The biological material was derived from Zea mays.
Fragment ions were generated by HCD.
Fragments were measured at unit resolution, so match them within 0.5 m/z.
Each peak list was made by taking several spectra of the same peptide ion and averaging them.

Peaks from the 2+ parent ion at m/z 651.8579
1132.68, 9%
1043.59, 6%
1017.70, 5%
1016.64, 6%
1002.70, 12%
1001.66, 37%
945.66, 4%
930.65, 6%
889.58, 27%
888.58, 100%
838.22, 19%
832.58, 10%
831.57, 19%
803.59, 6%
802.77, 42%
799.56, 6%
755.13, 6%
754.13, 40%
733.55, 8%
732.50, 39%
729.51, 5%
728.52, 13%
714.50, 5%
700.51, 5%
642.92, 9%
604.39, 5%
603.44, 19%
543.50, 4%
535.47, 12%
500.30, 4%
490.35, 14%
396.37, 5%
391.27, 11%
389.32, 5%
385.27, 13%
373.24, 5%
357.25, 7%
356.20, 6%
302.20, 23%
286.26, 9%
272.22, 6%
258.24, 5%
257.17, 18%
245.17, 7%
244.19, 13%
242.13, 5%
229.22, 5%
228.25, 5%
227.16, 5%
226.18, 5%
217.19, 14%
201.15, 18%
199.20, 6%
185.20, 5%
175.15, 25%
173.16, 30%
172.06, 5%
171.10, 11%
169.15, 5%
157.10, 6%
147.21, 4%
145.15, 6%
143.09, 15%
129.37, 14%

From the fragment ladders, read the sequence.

Given a precursor m/z of 651.8579 and a charge of 2+, the neutral mass equals 1301.701 Da.

With water plus a proton (19.018) as the starting point, the y ladder from the C-terminus reads:
y1 175.15: +156.13 = R
y3 391.27: +216.12 = a gap (could be C + L/I, or D + T, or E + S, in either order)
y4 490.35: +99.08 = V
y5 603.44: +113.09 = L/I
y6 732.50: +129.06 = E
y7 831.57: +99.07 = V
y8 888.58: +57.01 = G
y9 1001.66: +113.08 = L/I
y10 1132.68: +131.02 = M
MH+ - last y ion: 170.03 = a gap (could be A + V, or G + L/I, in either order)

b ladder, read from the N-terminal end, beginning with a proton (1.007):
b2 171.10: +170.09 = a gap (could be A + V, or G + L/I, in either order)
b3 302.20: +131.10 = M
b? 700.51: +398.31 = a gap, left open

Partial sequence: <gap 170.09>MLGVELV<gap 216.12>R. Each L may be isoleucine.

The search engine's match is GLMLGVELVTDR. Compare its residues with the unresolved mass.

170.09: GL, 170.106 by calculation
216.12: TD, 216.075 by calculation
The whole peptide comes to 1301.701 Da, against 1301.701 measured.

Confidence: very strong
Fragment matches: 175.15 = y1; 391.27 = y3; 490.35 = y4; 603.44 = y5; 732.50 = y6; 831.57 = y7; 888.58 = y8; 1001.66 = y9; 1132.68 = y10; 171.10 = b2; 302.20 = b3; 700.51 = b7; 157.10 = y1-H2O; 272.22 = y2-H2O; 373.24 = y3-H2O; 714.50 = y6-H2O; 143.09 = a2; 543.50 = a6; 642.92 = prec-H2O 2+; 604.39 = y5 isotope; 733.55 = y6 isotope; 832.58 = y7 isotope; 889.58 = y8 isotope; 1002.70 = y9 isotope